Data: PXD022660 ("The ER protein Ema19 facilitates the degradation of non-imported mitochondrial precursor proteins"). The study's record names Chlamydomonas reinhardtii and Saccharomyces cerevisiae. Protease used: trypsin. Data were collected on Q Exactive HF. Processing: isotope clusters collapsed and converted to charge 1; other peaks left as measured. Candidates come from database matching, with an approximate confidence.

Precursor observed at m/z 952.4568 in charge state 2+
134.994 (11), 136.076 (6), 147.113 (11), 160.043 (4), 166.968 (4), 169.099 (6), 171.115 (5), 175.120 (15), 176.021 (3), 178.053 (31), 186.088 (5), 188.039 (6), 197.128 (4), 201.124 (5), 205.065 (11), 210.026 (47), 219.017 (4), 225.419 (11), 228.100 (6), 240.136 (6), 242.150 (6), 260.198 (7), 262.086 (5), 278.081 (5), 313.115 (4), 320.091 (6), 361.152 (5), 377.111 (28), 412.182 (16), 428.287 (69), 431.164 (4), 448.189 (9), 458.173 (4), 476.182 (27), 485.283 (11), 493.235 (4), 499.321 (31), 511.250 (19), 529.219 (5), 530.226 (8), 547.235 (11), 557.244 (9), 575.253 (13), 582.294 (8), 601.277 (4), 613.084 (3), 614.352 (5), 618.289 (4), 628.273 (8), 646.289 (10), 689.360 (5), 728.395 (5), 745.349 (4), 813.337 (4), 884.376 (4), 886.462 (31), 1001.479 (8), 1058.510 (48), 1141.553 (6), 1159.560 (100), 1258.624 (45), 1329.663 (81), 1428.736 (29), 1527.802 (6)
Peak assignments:
- y1 +K, 147.113
- y2 +L, 260.198
- y4 +PA, 428.287
- y5 +A, 499.321
- y6 +D, 614.352
- y7 +N, 728.395
- y9 +GT, 886.462
- y10 +D, 1001.479
- y11 +G, 1058.510
- y12 +T, 1159.560
- y13 +V, 1258.624
- y14 +A, 1329.663
- y15 +V, 1428.736
- y16 +V, 1527.802
- b2 +GM(+15.99), 205.065
- b3 +G, 262.086
- b4 +D, 377.111
- b5 +V, 476.182
- b6 +V, 575.253
- b7 +A, 646.289
- b8 +V, 745.349
- y12-H2O, 1141.553
- b4-CH4SO, 313.115
- b5-CH4SO, 412.182
- b5-H2O, 458.173
- b6-CH4SO, 511.250
- b6-H2O, 557.244
- b7-H2O, 628.273
- a5, 448.189
- a7, 618.289
- internal-AP, 169.099
- internal-VA, 171.115
- internal-VT, 201.124
- internal-APA, 240.136
- internal-M(+15.99)GD, 320.091
Candidate sequences:
1. GM(+15.99)GDVVAVTGDGTNDAPALK - 99%
Calculated monoisotopic mass: 1902.8993 Da
Mass error: -0.1 ppm
Matched intensity: 74%
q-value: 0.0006
Residues the ladder does not order: G1-M2, G12-T13, P17-A18